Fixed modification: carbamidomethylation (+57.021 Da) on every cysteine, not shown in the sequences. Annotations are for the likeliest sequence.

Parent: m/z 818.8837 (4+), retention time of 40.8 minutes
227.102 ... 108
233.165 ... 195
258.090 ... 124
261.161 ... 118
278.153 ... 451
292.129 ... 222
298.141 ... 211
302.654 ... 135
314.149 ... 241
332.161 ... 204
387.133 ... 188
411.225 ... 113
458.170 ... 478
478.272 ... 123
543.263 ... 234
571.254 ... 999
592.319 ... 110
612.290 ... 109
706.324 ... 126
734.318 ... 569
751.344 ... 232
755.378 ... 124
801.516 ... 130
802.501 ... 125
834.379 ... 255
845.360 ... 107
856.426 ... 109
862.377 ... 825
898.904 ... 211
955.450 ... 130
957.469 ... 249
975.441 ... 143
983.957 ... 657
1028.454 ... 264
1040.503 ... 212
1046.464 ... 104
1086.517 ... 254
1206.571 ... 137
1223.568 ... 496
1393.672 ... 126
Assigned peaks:
mz,ion
278.153,y2 +MK
478.272,y4 +SI
592.319,y5 +N
755.378,y6 +Y
856.426,y7 +T
957.469,y8 +T
1086.517,y9 +E
1223.568,y10 +H
612.290,y10^2
1393.672,y12 +GI
834.379,y14^2 +CN
898.904,y15^2 +E
955.450,y16^2 +L
983.957,y17^2 +G
1040.503,y18^2 +L
258.090,b2 +CP
387.133,b3 +E
458.170,b4 +A
571.254,b5 +L
734.318,b6 +Y
862.377,b7 +Q
1046.464,b9 +PS
975.441,y17-NH3^2
845.360,b7-NH3
1028.454,b9-H2O
543.263,a5
706.324,a6
227.102,internal-PE
233.165,internal-FL-CO
261.161,internal-FL
292.129,internal-YQ
298.141,internal-PEA
314.149,internal-PSF-H2O
332.161,internal-PSF
411.225,internal-PEAL
Sequences that fit:
- CPEALYQPSFLGLECNGIHETTYNSIMK - confident
PTMs: only the fixed ones; Molecular formula: C143H218N36O46S3; Calculated monoisotopic mass: 3271.4988 Da; Matched intensity: 92%; Neutral mass: 3271.506 Da; Order taken from the database: C1-P2, P8-S9, C15-N16, G17-I18, S25-I26, M27-K28

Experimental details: Species of origin: Echinococcus multilocularis. Sample details: material: metacestode vesicle tissue; method: nanoLC C18, Q Exactive, data-dependent label-free. Proteins were subjected to digestion with trypsin. The experiment used HCD for fragmentation.